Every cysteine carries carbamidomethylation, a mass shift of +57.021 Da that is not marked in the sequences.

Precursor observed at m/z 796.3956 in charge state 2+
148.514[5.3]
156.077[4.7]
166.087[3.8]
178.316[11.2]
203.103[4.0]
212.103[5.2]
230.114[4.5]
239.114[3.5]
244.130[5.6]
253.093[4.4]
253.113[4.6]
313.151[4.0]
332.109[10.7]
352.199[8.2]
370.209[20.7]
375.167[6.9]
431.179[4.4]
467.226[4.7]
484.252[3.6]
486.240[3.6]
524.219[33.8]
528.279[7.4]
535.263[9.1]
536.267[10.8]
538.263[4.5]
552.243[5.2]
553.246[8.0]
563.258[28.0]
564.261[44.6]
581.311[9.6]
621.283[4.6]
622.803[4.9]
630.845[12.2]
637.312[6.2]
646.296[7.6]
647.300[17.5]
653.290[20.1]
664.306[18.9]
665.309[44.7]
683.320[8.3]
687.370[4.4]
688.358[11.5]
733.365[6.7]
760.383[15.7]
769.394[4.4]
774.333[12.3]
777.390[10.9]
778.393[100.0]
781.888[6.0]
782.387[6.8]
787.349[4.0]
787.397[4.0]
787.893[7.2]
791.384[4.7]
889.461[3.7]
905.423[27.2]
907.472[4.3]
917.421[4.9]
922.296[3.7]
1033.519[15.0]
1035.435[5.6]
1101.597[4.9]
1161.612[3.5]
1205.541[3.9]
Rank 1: TDDVKKGGPGRGGSGGF
Probability correct: 0.99
Other possibilities: none
PTMs: none | Formula: C66H106N22O24 | Monoisotopic mass: 1590.7750 Da | Bond coverage: 8 of 16 | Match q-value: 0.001 | Species: Homo sapiens | Precursor neutral mass: 1590.777 Da | Residues the ladder does not order: T1-D2, P9-G10, R11-G16
Peaks accounted for: 166.087: y1 | 332.109: b3 | 431.179: b4 | 581.311: y13^2 | 630.845: y14^2 | 637.312: y7 | 687.370: b6 | 688.358: y15^2 | 787.397: precursor-H2O^2 | 787.893: precursor-H2O^2 13C | 791.384: y9 | 905.423: y11 | 1033.519: y12 | 1161.612: y13

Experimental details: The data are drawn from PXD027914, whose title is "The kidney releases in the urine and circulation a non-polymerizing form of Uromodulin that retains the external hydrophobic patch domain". The biological material was derived from Homo sapiens. Sample details: method: Orbitrap Fusion Lumos, chymotrypsin digest, EThcD. The digestion used chymotrypsin. Fragmented by HCD.